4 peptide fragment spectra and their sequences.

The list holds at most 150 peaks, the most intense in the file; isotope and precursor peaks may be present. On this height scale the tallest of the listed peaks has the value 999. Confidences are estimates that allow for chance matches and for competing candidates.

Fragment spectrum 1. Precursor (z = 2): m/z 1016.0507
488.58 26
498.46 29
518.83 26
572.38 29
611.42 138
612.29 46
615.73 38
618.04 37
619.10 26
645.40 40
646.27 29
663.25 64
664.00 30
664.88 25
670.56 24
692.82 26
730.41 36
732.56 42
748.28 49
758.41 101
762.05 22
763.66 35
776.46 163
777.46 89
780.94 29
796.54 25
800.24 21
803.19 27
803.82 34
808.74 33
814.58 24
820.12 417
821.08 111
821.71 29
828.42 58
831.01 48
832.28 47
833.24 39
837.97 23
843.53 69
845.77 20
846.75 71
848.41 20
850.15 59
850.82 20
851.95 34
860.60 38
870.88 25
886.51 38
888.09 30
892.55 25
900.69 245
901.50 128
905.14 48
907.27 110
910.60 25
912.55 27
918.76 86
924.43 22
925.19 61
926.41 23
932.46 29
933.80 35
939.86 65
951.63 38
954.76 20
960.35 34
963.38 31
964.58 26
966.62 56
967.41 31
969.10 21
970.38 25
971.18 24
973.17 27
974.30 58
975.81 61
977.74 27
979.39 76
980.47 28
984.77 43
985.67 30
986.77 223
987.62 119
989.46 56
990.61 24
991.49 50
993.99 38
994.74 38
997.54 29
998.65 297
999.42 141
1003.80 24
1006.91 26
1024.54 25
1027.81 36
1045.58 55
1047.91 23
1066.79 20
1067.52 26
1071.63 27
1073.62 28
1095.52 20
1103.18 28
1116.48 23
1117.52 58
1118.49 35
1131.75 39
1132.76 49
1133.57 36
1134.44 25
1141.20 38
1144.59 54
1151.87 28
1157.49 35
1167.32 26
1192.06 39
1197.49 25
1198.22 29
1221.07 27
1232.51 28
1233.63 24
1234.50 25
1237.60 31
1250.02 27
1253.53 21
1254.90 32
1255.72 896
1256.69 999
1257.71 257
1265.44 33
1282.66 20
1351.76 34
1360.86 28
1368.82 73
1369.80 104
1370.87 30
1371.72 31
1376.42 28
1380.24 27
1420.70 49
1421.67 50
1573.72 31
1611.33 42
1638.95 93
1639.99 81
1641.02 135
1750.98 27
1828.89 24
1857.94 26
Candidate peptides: {"WFSEIIPTAPYDPLLLR": "90%"}
Calculated mass: 2030.0877 Da | Mass error: -0.4 ppm | Bonds covered: 4 of 16
Explained peaks:
611.42 y5
612.29 y5 M+1
645.40 b5-H2O
663.25 b5
758.41 b6-H2O
776.46 b6
777.46 b6 M+1
986.77 y8
987.62 y8 M+1
1045.58 b9
1255.72 y11
1351.76 y12-NH3
1368.82 y12
1420.70 b12
1421.67 b12 M+1

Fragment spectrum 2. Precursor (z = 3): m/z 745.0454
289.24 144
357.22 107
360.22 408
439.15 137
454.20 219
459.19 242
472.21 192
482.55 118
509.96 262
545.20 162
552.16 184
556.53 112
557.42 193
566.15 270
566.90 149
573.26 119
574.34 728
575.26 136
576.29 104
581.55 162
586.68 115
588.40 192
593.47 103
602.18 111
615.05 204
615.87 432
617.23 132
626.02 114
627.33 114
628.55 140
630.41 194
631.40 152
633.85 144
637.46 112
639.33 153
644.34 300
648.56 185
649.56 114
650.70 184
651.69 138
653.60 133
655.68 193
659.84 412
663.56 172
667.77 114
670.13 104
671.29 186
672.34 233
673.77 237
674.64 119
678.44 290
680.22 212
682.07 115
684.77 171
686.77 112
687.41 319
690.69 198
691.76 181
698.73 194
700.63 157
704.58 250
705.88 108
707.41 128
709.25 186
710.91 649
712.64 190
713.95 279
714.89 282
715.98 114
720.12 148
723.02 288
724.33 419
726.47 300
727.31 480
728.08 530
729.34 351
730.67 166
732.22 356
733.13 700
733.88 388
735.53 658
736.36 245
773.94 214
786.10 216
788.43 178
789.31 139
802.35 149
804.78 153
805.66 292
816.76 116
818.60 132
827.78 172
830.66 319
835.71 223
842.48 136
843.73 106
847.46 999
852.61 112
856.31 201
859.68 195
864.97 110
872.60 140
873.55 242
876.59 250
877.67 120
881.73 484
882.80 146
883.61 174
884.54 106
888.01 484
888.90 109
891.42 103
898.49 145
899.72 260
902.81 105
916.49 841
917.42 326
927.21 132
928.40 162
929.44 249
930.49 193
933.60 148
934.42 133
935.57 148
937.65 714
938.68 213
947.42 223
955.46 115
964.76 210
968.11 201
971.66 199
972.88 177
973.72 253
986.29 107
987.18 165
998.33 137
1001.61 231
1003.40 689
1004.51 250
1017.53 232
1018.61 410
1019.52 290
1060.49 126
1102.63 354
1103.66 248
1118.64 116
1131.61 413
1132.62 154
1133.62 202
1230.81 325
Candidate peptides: {"ANNTAYGLAAAIVSNDIDVANR": "99%"}
Calculated mass: 2232.1135 Da | Mass error: +0.4 ppm | Bonds covered: 13 of 21
Explained peaks:
289.24 y2
360.22 y3
454.20 b5-H2O
472.21 b5
509.96 b11++
574.34 y5
575.26 y5 M+1
615.87 b13++
659.84 b14++
687.41 y6
714.89 y14++
773.94 b16++
788.43 b8-NH3
802.35 y7
830.66 b17++
881.73 y17++
888.01 b18++
898.49 y8-H2O
916.49 y8
917.42 y8 M+1
929.44 b10-H2O
937.65 b19++
947.42 b10
1003.40 y9
1004.51 y9 M+1
1018.61 b11
1019.52 b11 M+1
1102.63 y10
1103.66 y10 M+1
1131.61 b12
1132.62 b12 M+1
1230.81 b13

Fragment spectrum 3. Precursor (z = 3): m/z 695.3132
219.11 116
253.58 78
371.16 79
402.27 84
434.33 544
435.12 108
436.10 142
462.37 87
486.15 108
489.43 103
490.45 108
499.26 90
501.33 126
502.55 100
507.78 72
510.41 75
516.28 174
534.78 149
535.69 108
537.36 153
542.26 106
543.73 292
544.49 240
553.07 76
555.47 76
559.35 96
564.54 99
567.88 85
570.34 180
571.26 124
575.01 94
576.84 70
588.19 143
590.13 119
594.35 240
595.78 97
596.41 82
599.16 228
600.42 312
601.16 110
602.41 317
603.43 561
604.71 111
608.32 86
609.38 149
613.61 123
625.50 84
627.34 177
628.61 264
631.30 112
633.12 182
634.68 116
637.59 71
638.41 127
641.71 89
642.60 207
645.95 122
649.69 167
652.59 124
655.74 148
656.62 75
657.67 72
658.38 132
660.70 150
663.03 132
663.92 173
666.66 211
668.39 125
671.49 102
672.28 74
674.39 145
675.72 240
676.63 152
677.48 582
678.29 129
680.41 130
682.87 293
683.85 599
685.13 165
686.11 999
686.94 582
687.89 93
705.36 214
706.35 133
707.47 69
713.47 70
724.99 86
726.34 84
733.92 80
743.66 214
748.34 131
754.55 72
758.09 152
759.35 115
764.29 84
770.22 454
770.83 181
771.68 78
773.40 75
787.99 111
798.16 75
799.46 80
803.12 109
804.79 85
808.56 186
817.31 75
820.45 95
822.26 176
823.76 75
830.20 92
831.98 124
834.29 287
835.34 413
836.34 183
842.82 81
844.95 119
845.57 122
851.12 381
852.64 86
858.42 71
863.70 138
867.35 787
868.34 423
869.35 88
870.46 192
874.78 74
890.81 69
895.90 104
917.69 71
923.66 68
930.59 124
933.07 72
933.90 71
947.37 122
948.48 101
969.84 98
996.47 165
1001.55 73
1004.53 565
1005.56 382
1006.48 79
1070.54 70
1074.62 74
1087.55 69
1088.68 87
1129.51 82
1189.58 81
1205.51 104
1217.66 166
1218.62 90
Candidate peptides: {"KVEEALEAMSEPEAM[Oxidation]EM[Oxidation]K": "98%"}
Calculated mass: 2082.9159 Da | Mass error: +0.9 ppm | Bonds covered: 10 of 17
Explained peaks:
434.33 y7++
486.15 b4
501.33 b9++
542.26 y9++
570.34 y4
600.42 b11-H2O++
609.38 b11++
713.47 b13-H2O++
758.09 b14++
764.29 y13++
770.22 y6
799.46 b7
867.35 y7
868.34 y7 M+1
870.46 b8
895.90 b16++
996.47 y8
1001.55 b9
1070.54 b10-H2O
1217.66 b11
1218.62 b11 M+1

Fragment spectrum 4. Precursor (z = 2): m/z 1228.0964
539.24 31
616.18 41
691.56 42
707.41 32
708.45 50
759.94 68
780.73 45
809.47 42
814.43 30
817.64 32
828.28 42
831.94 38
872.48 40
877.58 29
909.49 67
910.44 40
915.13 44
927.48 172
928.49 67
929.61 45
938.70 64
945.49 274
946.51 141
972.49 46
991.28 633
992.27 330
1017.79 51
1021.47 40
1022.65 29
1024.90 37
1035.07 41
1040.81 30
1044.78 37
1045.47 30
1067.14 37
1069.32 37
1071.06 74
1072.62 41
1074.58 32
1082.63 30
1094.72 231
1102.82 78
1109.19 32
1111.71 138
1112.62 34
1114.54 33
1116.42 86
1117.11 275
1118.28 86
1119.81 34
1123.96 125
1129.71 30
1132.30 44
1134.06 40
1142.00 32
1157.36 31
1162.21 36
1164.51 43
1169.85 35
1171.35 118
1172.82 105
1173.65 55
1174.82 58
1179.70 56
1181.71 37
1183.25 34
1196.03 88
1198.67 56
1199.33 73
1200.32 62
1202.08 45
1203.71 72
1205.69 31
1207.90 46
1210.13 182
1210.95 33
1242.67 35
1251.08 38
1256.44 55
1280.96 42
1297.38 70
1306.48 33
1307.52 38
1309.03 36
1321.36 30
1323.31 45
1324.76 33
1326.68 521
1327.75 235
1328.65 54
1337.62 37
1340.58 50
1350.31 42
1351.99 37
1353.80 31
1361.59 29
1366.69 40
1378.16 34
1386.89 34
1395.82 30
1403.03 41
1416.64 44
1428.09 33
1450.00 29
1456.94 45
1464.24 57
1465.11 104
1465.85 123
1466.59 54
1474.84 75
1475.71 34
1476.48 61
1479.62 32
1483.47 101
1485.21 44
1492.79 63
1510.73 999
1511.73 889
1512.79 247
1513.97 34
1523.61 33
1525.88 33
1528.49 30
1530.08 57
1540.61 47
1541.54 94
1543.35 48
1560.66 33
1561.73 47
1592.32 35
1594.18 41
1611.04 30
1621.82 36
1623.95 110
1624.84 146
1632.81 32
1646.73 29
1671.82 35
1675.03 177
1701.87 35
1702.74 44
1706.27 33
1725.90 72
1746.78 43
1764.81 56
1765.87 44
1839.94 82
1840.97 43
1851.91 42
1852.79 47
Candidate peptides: {"SDSVQVDTLPSPPPASWSPSSWK": "90%"}
Calculated mass: 2454.1703 Da | Mass error: +3.2 ppm | Bonds covered: 7 of 22
Explained peaks:
814.43 b8-H2O
877.58 y7
927.48 b9-H2O
945.49 b9
946.51 b9 M+1
1111.71 b11-H2O
1129.71 b11
1326.68 y12
1327.75 y12 M+1
1492.79 y14-H2O
1510.73 y14
1511.73 y14 M+1
1561.73 b16-NH3
1623.95 y15
1746.78 b17-H2O
1764.81 b17
1765.87 b17 M+1
1839.94 y17
1840.97 y17 M+1
1851.91 b18
1852.79 b18 M+1

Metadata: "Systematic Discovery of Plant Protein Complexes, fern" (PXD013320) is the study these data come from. organism=Ceratopteris richardii. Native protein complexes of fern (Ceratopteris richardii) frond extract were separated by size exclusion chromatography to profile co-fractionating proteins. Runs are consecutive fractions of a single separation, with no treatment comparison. Recorded for this sample: run type: fraction series; material: frond extract; extract: native extract, size exclusion chromatography. Protease for the digest: trypsin. Note that the instrument was Orbitrap Fusion. Fragment tolerance: 0.5 m/z.